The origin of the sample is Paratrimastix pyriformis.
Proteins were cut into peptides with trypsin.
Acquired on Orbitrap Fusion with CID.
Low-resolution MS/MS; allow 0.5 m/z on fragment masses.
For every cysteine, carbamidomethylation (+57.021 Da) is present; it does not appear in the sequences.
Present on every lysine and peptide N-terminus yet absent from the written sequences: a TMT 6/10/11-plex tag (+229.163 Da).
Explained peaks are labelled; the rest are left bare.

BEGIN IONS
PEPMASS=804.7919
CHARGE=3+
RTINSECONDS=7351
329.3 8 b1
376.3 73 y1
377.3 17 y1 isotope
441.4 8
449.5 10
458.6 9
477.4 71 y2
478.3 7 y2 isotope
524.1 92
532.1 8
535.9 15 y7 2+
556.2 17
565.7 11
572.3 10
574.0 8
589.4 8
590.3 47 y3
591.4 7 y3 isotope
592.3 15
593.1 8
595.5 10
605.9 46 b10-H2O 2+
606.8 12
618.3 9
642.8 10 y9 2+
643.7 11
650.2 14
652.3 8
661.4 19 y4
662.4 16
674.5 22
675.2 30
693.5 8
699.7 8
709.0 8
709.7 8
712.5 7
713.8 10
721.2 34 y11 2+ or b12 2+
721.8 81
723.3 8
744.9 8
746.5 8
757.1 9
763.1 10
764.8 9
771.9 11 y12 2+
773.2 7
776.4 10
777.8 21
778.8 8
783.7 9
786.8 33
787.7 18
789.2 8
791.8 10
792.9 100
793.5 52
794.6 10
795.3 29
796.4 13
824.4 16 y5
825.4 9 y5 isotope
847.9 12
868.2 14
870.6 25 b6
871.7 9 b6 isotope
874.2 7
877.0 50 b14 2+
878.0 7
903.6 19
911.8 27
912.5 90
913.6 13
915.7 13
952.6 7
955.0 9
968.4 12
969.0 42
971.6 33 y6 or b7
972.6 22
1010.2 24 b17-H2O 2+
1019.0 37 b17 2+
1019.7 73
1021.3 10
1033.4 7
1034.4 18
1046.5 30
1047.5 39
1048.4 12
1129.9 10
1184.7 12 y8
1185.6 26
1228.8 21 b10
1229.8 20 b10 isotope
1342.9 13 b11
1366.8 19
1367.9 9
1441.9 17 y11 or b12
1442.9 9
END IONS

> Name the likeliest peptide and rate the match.
VVNTNITGTVNVM[+15.9949]YALTK
Confidence: 0.99
Also possible: none close